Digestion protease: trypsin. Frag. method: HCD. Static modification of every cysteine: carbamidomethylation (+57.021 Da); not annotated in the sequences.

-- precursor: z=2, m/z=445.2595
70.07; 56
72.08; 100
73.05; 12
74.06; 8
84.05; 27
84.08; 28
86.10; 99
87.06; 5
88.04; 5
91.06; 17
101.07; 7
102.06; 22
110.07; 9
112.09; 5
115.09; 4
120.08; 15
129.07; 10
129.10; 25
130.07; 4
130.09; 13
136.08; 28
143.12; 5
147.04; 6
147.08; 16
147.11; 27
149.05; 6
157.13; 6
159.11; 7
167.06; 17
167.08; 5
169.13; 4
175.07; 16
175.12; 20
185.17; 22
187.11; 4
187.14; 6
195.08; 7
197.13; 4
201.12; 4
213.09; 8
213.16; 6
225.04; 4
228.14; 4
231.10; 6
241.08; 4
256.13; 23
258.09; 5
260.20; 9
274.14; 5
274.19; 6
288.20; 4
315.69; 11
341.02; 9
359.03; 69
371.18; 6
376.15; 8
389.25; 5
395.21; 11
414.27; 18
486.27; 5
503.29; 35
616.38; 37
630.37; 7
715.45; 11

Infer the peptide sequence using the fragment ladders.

The precursor appears at m/z 445.2595 with charge 2+; its neutral mass is 888.504 Da.

y ladder (C-terminus first), start = water + proton (19.018):
y1 175.12: +156.10 = R
y2 288.20: +113.08 = L/I
y3 389.25: +101.05 = T
y4 503.29: +114.04 = N
y5 616.38: +113.09 = L/I
y6 715.45: +99.07 = V
How far from the last y ion to MH+? 174.06 = tentatively S + S

b series from the N-terminal end, starting value H+ (1.007):
b2 175.07: +174.06 = tentatively S + S
b3 274.14: +99.07 = V

Combined: [174.06 Da]VLNTLR. These steps give only the mass of each gap. Leu and Ile weigh the same, so both are written L.

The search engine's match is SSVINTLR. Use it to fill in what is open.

174.06 = SS (calculated 174.064)
Whole peptide: calculated 888.503 Da, measured 888.504.

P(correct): 0.99
Explained peaks:
72.08 → imm(V)
74.06 → imm(T)
86.10 → imm(L/I)
87.06 → imm(N)
112.09 → imm(R-NH3)
147.08 → a2
175.07 → b2
175.12 → y1
256.13 → b3-H2O
274.14 → b3
288.20 → y2
389.25 → y3
486.27 → y4-NH3
503.29 → y4
616.38 → y5
715.45 → y6